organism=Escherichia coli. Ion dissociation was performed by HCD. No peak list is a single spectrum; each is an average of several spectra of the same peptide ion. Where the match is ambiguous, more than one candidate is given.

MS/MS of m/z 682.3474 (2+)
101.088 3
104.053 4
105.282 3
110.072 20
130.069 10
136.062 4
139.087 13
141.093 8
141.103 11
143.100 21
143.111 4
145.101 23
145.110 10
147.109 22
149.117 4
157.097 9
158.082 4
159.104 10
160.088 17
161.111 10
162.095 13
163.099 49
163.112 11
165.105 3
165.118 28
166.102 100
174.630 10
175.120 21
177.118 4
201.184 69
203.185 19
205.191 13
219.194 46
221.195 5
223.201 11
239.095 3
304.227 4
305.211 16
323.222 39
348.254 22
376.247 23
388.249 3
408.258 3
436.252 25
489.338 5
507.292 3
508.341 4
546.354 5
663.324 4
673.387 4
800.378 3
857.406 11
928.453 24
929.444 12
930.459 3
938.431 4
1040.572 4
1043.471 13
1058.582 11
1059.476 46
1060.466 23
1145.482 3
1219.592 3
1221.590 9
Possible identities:
- (+304.21)-MAGHTNC(+57.02)IR (confident)
Mods: an iTRAQ 8-plex tag on the N-terminus and carbamidomethylation on C7; Formula: C48[13C]7H94N19[15N]O16S2; Monoisotopic mass: 1362.6803 Da; Protein: Cell division protein FtsN (ftsN, P29131); Residues: 306-314; Residues the ladder does not order: T5-I8
Peak assignments:
104.053 Imm-M
110.072 Imm-H
175.120 y1
305.211 tag ion
408.258 a1
436.252 b1
507.292 b2
663.324 y5
800.378 y6
857.406 y7
928.453 y8
929.444 y8 13C
930.459 y8 13C2
1059.476 b7-17
1060.466 b7-17 13C